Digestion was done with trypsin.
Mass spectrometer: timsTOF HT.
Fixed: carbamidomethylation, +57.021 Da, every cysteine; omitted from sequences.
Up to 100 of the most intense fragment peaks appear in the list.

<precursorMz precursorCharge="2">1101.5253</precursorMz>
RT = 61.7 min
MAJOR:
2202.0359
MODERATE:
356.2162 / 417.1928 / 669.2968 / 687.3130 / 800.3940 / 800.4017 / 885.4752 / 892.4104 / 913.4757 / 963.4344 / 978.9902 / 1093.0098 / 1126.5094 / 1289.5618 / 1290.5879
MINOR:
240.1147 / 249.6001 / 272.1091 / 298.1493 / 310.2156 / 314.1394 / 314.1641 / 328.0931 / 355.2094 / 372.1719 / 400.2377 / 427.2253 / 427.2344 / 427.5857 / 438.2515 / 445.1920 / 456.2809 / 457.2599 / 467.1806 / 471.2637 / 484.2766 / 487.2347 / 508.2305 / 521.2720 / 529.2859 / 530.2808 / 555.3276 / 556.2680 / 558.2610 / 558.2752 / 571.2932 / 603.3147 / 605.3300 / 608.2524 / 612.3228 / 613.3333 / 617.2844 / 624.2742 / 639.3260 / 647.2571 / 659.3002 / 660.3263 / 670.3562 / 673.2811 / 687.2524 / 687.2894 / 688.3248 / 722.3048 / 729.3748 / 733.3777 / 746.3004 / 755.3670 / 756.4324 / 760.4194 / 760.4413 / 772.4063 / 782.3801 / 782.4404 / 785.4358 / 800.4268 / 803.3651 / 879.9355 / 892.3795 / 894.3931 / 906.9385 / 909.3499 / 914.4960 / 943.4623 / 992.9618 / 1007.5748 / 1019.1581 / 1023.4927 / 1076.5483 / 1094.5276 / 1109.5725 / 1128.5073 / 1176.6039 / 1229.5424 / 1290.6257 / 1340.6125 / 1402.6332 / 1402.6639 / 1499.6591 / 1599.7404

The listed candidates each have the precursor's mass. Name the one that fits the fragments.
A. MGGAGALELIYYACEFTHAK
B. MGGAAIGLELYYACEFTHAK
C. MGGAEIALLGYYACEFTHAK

Selected: A, MGGAGALELIYYACEFTHAK. Per candidate, the matched b and y ions number 17 for A, 15 for B and 12 for C.

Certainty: confident
Fragment annotation: 355.2094 [y3], 356.2162 [LEL internal], 417.1928 [a6], 438.2515 [y4-H2O], 445.1920 [b6], 558.2752 [b7], 603.3147 [y5], 669.2968 [b8-H2O], 687.3130 [b8], 772.4063 [a9], 782.3801 [b9-H2O], 800.3940 [b9], 892.4104 [y7], 913.4757 [b10], 943.4623 [y16++], 963.4344 [y8], 978.9902 [y17++], 992.9618 [b18++], 1076.5483 [b11], 1093.0098 [p-NH3++], 1126.5094 [y9], 1289.5618 [y10], 1402.6332 [y11], 1599.7404 [b15], 2202.0359 [p]